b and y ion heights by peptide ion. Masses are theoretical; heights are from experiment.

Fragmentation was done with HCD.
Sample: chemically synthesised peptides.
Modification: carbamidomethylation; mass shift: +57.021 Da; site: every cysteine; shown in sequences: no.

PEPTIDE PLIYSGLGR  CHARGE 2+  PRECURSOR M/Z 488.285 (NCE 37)
Masse 175.119 Int. 102 y1
Masse 211.144 Int. 887 b2
Masse 232.140 Int. 46 y2
Masse 324.228 Int. 64 b3
Masse 345.224 Int. 50 y3
Masse 402.246 Int. 151 y4
Masse 489.278 Int. 384 y5
Masse 652.341 Int. 944 y6
Masse 765.425 Int. 999 y7
Masse 878.509 Int. 447 y8

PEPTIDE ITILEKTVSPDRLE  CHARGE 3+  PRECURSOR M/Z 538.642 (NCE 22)
Masse 148.060 Int. 8 y1
Masse 215.139 Int. 483 b2
Masse 261.145 Int. 2 y2
Masse 315.166 Int. 185 y5++
Masse 328.223 Int. 34 b3
Masse 349.726 Int. 2 b6++
Masse 358.682 Int. 142 y6++
Masse 400.250 Int. 14 b7++
Masse 408.217 Int. 8 y7++
Masse 417.246 Int. 16 y3
Masse 441.307 Int. 25 b4
Masse 449.784 Int. 18 b8++
Masse 458.740 Int. 3 y8++
Masse 493.300 Int. 37 b9++
Masse 522.788 Int. 45 y9++
Masse 532.273 Int. 14 y4
Masse 541.826 Int. 1 b10++
Masse 570.350 Int. 20 b5
Masse 587.309 Int. 161 y10++
Masse 629.325 Int. 165 y5
Masse 643.851 Int. 389 y11++
Masse 677.390 Int. 3 b12++
Masse 698.445 Int. 6 b6
Masse 700.393 Int. 999 y12++
Masse 716.357 Int. 115 y6
Masse 733.932 Int. 4 b13++
Masse 750.917 Int. 385 y13++
Masse 799.492 Int. 23 b7
Masse 815.426 Int. 13 y7
Masse 898.561 Int. 14 b8
Masse 916.473 Int. 16 y8
Masse 985.593 Int. 16 b9
Masse 1044.568 Int. 2 y9
Masse 1173.611 Int. 3 y10

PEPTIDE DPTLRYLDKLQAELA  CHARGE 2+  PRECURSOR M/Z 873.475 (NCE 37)
Masse 203.139 Int. 187 y2
Masse 213.087 Int. 78 b2
Masse 314.135 Int. 157 b3
Masse 583.320 Int. 151 b5
Masse 608.340 Int. 107 b10++
Masse 859.467 Int. 999 b7
Masse 974.494 Int. 842 b8
Masse 1102.589 Int. 219 b9
Masse 1215.673 Int. 106 b10
Masse 1343.732 Int. 70 b11

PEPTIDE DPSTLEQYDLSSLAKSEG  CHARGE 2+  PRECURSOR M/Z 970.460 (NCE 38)
Masse 213.087 Int. 999 b2
Masse 300.119 Int. 537 b3
Masse 401.167 Int. 348 b4
Masse 420.209 Int. 859 y4
Masse 491.246 Int. 468 y5
Masse 514.251 Int. 349 b5
Masse 643.293 Int. 426 b6
Masse 691.362 Int. 138 y7
Masse 771.352 Int. 212 b7
Masse 778.394 Int. 110 y8
Masse 891.478 Int. 82 y9
Masse 934.415 Int. 105 b8
Masse 1006.505 Int. 73 y10
Masse 1049.442 Int. 47 b9

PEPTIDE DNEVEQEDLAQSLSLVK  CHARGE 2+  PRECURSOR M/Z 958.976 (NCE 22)
Masse 147.113 Int. 406 y1
Masse 230.077 Int. 242 b2
Masse 246.181 Int. 303 y2
Masse 359.120 Int. 999 b3
Masse 359.265 Int. 232 y3
Masse 446.297 Int. 689 y4
Masse 458.188 Int. 840 b4
Masse 559.381 Int. 142 y5
Masse 587.231 Int. 457 b5
Masse 646.413 Int. 580 y6
Masse 665.864 Int. 31 y12++
Masse 715.289 Int. 243 b6
Masse 730.386 Int. 44 y13++
Masse 774.472 Int. 538 y7
Masse 779.920 Int. 73 y14++
Masse 845.509 Int. 692 y8
Masse 958.593 Int. 235 y9
Masse 1072.443 Int. 282 b9
Masse 1073.620 Int. 528 y10
Masse 1143.480 Int. 260 b10
Masse 1202.663 Int. 500 y11
Masse 1271.539 Int. 177 b11
Masse 1330.721 Int. 519 y12
Masse 1358.571 Int. 71 b12
Masse 1459.764 Int. 784 y13
Masse 1471.655 Int. 82 b13
Masse 1558.832 Int. 151 y14
Masse 1671.771 Int. 34 b15
Masse 1687.875 Int. 17 y15
Masse 1770.839 Int. 99 b16